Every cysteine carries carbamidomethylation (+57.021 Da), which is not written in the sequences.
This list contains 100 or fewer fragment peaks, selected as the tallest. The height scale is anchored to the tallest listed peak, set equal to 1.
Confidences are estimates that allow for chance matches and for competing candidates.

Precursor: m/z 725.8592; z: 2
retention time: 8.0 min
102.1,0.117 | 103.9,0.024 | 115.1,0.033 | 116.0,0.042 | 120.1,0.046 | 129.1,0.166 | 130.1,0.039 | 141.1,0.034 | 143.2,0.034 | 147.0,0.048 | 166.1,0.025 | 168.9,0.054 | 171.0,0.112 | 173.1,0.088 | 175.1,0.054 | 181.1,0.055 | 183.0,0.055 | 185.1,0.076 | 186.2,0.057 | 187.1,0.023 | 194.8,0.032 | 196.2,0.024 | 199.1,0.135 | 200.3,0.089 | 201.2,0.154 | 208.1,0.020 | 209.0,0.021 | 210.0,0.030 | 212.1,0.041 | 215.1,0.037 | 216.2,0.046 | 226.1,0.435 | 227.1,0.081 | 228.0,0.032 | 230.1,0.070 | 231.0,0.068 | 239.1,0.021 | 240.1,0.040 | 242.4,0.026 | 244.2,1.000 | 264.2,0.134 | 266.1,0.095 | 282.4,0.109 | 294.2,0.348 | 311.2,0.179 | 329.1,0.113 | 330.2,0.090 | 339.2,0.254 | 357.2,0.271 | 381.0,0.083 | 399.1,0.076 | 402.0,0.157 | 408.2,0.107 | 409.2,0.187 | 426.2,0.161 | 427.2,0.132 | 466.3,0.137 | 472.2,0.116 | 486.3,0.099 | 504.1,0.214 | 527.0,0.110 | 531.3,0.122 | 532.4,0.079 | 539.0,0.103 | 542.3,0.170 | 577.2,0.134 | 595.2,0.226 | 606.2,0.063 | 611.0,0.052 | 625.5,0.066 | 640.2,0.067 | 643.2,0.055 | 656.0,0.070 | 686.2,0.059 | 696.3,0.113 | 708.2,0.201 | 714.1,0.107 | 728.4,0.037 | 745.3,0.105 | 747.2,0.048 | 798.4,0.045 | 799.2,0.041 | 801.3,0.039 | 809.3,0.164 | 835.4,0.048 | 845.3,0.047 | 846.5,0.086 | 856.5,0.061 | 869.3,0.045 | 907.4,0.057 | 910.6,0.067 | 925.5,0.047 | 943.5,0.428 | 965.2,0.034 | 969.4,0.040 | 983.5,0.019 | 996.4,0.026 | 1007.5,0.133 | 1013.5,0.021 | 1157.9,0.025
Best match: ENLSPTTIETAM[Oxidation]K
Assignment confidence: 0.99
Mods: oxidation on M12
Elemental formula: C60H103N15O24S
Calculated monoisotopic mass: 1449.7021 Da
Matched intensity: 40%
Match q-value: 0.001
Precursor neutral mass: 1449.704 Da
Annotation: b2 = 244.2, b2-H2O = 226.1, y2 = 294.2, b3 = 357.2, b3-H2O = 339.2, y5 = 595.2, y6 = 708.2, y1-H2O = 129.1, y7 = 809.3, b4-H2O = 426.2, y4 = 466.3, y5-H2O = 577.2, y9 = 1007.5, a1 = 102.1, a3 = 329.1, y8 = 910.6, b8 = 856.5, y1 = 147.0, a2 = 216.2

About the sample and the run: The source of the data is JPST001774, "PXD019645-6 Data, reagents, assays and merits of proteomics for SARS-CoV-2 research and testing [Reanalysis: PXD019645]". The proteins were cleaved with trypsin. MS used: Orbitrap Fusion Lumos. Expect fragment mass errors of up to 0.5 m/z.